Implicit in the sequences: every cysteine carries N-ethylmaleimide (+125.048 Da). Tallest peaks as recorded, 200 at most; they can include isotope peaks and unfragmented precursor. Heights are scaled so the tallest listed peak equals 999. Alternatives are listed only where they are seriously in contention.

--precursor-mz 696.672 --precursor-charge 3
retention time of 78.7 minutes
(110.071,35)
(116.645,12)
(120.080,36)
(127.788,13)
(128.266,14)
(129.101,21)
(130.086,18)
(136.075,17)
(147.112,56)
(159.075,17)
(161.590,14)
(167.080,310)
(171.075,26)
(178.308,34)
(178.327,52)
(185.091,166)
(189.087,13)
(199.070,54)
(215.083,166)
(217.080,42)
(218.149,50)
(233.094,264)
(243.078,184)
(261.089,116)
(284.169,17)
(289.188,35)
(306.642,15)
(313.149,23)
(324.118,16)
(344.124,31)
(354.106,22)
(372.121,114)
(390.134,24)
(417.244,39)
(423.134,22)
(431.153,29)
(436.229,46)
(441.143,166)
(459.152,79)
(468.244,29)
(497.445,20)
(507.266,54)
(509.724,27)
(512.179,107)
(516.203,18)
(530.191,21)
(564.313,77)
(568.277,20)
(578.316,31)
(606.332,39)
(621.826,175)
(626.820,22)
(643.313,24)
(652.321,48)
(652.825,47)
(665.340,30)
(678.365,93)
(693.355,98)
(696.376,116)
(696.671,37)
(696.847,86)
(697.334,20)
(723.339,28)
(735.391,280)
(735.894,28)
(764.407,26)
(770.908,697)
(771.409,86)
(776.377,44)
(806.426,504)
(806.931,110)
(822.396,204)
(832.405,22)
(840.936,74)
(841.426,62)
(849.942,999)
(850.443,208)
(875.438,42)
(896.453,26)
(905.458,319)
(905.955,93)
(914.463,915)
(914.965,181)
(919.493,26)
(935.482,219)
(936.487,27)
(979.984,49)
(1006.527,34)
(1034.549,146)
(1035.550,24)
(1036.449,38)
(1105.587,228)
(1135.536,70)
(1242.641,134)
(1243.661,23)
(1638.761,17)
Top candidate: EMESAANLHAVLEEFQAAK, confident
Mods: none; Elemental formula: C90H142N24O31S; Bonds covered: 18 of 18; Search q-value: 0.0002; Order not fixed by the main ion series: none
Assigned peaks:
- y1 +K, 147.112
- y2 +A, 218.149
- y3 +A, 289.188
- y4 +Q, 417.244
- y5 +F, 564.313
- y6 +E, 693.355
- y7 +E, 822.396
- y8 +L, 935.482
- y8 2+, 468.244
- y9 +V, 1034.549
- y10 +A, 1105.587
- y11 +H, 1242.641
- y11 2+, 621.826
- y12 2+ +L, 678.365
- y13 2+ +N, 735.391
- y14 2+ +A, 770.908
- y15 2+ +A, 806.426
- y16 2+ +S, 849.942
- y17 2+ +E, 914.463
- y18 2+ +M, 979.984
- b2 +EM, 261.089
- b3 +E, 390.134
- y1-H2O, 129.101
- y1-NH3, 130.086
- y16-H2O 2+, 840.936
- y16-NH3 2+, 841.426
- y17-H2O 2+, 905.458
- b2-H2O, 243.078
- b3-H2O, 372.121
- b4-H2O, 459.152
- b5-H2O, 530.191
- b10-H2O, 1036.449
- a2, 233.094
- parent 3+, 696.671
- internal-SA, 159.075
- internal-ES-CO, 189.087
- internal-ES-H2O, 199.070
- internal-ES, 217.080
- internal-ANLH, 436.229
- Imm-H, 110.071
- Imm-F, 120.080
- y13 2+ 13C, 735.894
- y14 2+ 13C, 771.409
- y15 2+ 13C, 806.931
- y16 2+ 13C, 850.443
- y17-H2O 2+ 13C, 905.955
- y17 2+ 13C, 914.965
- y8 13C, 936.487
- y9 13C, 1035.550

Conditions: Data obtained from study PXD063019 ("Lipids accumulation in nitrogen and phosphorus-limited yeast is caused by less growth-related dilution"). Species in the dataset: Yarrowia lipolytica and Rhodotorula toruloides. Recorded for this sample: strain: IFO0880; material: cells; method: label-free data-dependent acquisition, Orbitrap Fusion Lumos. Digestion protease: trypsin. The peptide ions were fragmented by HCD.